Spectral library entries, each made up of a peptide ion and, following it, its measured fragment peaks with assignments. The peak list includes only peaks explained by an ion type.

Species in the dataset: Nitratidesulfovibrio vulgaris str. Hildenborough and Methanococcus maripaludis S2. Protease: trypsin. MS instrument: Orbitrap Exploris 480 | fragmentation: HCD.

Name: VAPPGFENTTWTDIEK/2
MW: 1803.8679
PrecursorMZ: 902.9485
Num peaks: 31
120.081 1 imm. F
129.103 9 y(1)-H2O
130.087 3 y(1)-NH3
143.118 2 a(2)
147.113 7 y(1)
159.092 2 imm. W
171.114 2 b(2)
258.146 3 y(2)-H2O
276.157 6 y(2)
389.240 4 y(3)
399.205 1 PPGF internal
431.196 1 PGFE internal
504.271 3 y(4)
605.317 3 y(5)
760.864 1 y(13)-NH3++
769.366 11 y(13)++
791.391 2 y(6)
808.879 2 y(14)-H2O++
809.386 4 y(14)-NH3++
817.892 86 y(14)++
818.394 100 y(14)++ isotope
844.389 3 y(15)-H2O++
853.417 1 y(15)++
892.447 2 y(7)
993.497 2 y(8)
1107.541 2 y(9)
1236.570 2 y(10)
1383.656 1 y(11)
1440.679 2 y(12)
1537.720 5 y(13)
1538.732 6 y(13) isotope
Est. probability: 99%

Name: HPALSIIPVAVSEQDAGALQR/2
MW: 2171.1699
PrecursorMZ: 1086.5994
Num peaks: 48
110.072 7 imm. H
169.098 2 PA internal
175.120 4 y(1)
235.120 51 b(2)
282.183 4 PAL internal
288.147 19 b(3)-H2O
303.180 1 y(2)
306.158 5 b(3)
367.233 2 PVAV internal
369.215 4 PALS internal
385.247 2 ALSI internal
391.248 1 a(4)
401.231 3 b(4)-H2O
419.242 9 b(4)
482.299 9 PALSI internal
488.262 4 b(5)-H2O
506.277 5 b(5)
544.323 2 y(5)
591.363 4 a(6)
595.385 9 PALSII internal
601.349 12 b(6)-H2O
615.360 17 y(6)
619.360 13 b(6)
704.451 5 a(7)
714.433 15 b(7)-H2O
720.884 2 y(14)++
730.389 1 y(7)
732.444 32 b(7)
858.449 3 y(8)
928.563 2 b(9)
987.479 2 y(9)
999.614 1 b(10)
1018.073 5 y(20)++
1074.522 6 y(10)
1077.601 100 precursor-H2O++
1098.679 2 b(11)
1173.591 4 y(11)
1244.627 6 y(12)
1343.693 2 y(13)
1422.741 1 y(14)-H2O
1423.748 1 y(14)-H2O isotope
1440.753 71 y(14)
1539.838 2 b(15)-H2O
1540.821 2 b(15)-NH3
1553.837 13 y(15)
1753.956 6 y(17)
1867.048 4 y(18)
1938.086 9 y(19)
Est. probability: 99%